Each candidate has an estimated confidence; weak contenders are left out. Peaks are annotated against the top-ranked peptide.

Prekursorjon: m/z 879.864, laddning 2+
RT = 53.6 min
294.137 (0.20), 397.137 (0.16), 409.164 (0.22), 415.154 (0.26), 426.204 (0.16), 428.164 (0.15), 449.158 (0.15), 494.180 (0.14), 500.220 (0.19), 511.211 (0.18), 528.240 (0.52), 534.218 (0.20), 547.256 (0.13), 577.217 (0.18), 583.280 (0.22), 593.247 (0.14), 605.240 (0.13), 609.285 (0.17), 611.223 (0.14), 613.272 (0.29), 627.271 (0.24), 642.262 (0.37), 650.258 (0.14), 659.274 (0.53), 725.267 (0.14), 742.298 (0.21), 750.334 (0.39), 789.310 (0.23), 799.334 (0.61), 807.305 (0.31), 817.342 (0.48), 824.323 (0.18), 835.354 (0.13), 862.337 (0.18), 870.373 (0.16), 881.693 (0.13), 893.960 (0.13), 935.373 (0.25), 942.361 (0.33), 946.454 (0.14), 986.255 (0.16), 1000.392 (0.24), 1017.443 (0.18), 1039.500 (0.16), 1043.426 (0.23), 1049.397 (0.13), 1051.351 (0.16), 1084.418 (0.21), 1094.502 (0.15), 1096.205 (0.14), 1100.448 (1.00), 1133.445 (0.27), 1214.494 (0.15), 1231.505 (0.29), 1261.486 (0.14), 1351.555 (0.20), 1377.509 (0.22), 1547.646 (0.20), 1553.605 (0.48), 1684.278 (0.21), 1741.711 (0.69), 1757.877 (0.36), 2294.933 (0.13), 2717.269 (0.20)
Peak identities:
294.137 y2 +QF
409.164 y3 +D
627.271 y5 +FA
742.298 y6 +D
942.361 y8 +AE
1043.426 y9 +T
1100.448 y10 +G
1231.505 y11 +M
415.154 b4
528.240 b5 +L
659.274 b6 +M
817.342 b8 +GT
1017.443 b10 +AE
725.267 y6-NH3
397.137 b4-H2O
511.211 b5-NH3
642.262 b6-NH3
799.334 b8-H2O
870.373 b9-H2O
1000.392 b10-NH3
1261.486 b12-H2O
449.158 internal-DFAD
Interpretation: GQNDLMGTAEDFADQF
Posterior probability: 99%
Formula: C74H107N19O29S
Intensity explained: 44%
Backbone bonds with an ion: 9 of 15
Protein: Surfeit locus protein 4 (SURF4, O15260)
Measured neutral mass: 1757.713 Da
Order not fixed by the main ion series: G1-D4, A9-E10, F12-A13, Q15-F16

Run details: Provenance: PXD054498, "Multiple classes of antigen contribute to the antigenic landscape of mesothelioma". This sample is of Homo sapiens origin. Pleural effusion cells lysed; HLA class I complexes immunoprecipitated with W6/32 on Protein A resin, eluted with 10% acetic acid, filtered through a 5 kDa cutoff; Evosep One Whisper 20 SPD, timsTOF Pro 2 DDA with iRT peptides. Conditions of this sample: material: pleural effusion cells; clinical group: epithelioid malignant pleural mesothelioma; extract: HLA class I peptides (W6/32 immunoprecipitation). Prep note: protease digestion skipped. Data acquired on Bruker Daltonics timsTOF series.